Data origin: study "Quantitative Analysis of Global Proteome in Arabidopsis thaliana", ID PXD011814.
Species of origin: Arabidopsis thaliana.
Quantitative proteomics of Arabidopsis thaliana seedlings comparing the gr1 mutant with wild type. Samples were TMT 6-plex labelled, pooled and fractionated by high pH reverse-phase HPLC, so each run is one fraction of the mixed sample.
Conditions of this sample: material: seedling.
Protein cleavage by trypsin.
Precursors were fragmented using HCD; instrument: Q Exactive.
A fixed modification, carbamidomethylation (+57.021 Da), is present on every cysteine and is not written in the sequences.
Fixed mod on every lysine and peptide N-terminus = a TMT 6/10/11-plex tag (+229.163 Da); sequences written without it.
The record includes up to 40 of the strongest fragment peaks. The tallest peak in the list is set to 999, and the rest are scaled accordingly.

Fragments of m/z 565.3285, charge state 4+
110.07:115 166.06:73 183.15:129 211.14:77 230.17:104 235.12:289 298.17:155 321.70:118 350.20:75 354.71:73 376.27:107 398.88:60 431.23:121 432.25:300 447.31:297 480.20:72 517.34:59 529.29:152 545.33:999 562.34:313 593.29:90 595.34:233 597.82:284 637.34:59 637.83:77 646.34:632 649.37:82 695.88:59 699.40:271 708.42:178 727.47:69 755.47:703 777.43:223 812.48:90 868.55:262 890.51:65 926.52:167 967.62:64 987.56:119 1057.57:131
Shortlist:
1) MAIPLLVPHMNLHDAK (prob. 99%)
Chemical formula: C97[13C]8H174N24[15N]2O24S2
Precursor error: +0.2 ppm
Explained intensity: 83%
Cleavages seen: 13 of 15
Fragment ions:
- Imm-H, 110.07
- int IP-CO, 183.15
- int IP, 211.14
- whole tag, 230.17
- int PH, 235.12
- y4++, 350.20
- y1, 376.27
- y8+++, 398.88
- y9+++, 431.23
- b2, 432.25
- y2, 447.31
- int PHMN, 480.20
- a3, 517.34
- y7++, 529.29
- b3, 545.33
- y3, 562.34
- int PHMNL, 593.29
- y8++, 597.82
- y9-H2O++, 637.34
- y9-NH3++, 637.83
- y9++, 646.34
- y10++, 695.88
- y4, 699.40
- a5, 727.47
- b5, 755.47
- y5, 812.48
- b6, 868.55
- y6, 926.52
- b7, 967.62
- y7, 1057.57
Likely also present: LHDLPIQEFVVR (3+, m/z 565.66): b3 595.34, y5 649.37, b4 708.42, y6 777.43, y7 890.51, y8 987.56